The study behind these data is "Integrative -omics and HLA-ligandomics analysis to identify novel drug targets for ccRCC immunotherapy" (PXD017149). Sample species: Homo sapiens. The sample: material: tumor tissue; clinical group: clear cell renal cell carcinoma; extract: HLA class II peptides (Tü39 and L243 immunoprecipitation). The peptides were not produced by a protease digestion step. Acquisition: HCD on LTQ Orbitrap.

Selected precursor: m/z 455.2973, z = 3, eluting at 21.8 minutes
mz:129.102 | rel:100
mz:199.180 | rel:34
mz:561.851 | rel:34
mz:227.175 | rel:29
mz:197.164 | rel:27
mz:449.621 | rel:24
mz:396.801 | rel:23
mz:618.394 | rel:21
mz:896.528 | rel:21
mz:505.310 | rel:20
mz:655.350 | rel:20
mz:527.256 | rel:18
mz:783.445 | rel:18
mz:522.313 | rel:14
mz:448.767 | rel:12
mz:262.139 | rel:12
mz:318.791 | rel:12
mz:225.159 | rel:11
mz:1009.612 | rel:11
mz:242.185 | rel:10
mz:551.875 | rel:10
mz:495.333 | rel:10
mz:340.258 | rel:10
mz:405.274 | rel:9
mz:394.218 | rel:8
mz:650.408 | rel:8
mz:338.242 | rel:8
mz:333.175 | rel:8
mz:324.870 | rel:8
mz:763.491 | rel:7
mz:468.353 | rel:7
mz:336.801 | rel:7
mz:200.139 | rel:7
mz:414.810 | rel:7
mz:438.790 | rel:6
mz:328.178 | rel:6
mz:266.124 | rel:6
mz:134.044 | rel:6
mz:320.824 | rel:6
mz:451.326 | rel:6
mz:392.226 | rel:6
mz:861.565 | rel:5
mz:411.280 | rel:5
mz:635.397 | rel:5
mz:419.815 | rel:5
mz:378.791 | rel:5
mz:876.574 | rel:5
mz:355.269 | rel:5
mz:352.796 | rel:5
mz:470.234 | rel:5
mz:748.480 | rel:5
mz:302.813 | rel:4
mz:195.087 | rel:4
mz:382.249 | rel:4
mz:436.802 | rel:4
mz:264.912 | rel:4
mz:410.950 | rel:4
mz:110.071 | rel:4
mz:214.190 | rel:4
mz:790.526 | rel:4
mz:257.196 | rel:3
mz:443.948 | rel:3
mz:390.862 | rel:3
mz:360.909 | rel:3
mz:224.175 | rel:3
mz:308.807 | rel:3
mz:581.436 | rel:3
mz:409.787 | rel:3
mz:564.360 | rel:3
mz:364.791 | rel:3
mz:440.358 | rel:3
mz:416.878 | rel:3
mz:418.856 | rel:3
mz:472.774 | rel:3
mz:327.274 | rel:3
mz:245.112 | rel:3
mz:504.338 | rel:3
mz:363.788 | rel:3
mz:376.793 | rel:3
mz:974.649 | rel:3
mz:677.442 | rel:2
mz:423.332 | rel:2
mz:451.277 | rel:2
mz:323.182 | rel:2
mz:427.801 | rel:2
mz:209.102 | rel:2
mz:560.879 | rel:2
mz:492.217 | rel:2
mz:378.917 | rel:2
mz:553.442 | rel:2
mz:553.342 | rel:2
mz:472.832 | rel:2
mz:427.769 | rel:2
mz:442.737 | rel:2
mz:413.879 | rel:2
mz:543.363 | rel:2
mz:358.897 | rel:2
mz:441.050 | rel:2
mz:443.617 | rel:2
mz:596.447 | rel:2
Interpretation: KIIIIKKGHAKD (prob. 99%)
PTMs: none
Calculated mass: 1362.8711 Da
Mass error: -0.8 ppm
Explained intensity: 44%
Cleavages seen: 11 of 11
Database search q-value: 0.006
Residues whose order the peaks leave open: none
Peak annotations:
110.071 H immonium
134.044 y1+
214.190 a2+
224.175 b2-H2O+
225.159 b2-NH3+
242.185 b2+
245.112 y2-NH3+
262.139 y2+
266.124 GHA internal
323.182 KGH internal
327.274 a3+
328.178 y6++
333.175 y3+
338.242 b3-NH3+
340.258 III internal
355.269 b3+
392.226 y7++
394.218 KGHA internal
440.358 a4+
448.767 y8++
449.621 prec-NH3+++
451.277 KKGH internal
451.326 b4-NH3+
468.353 b4+
470.234 y4+
505.310 y9++
527.256 y5+
543.363 b10-NH3++
551.875 b10++
553.342 y10-NH3++
553.442 a5+
561.851 y10++
581.436 b5+
618.394 y11++
655.350 y6+
783.445 y7+
896.528 y8+
1009.612 y9+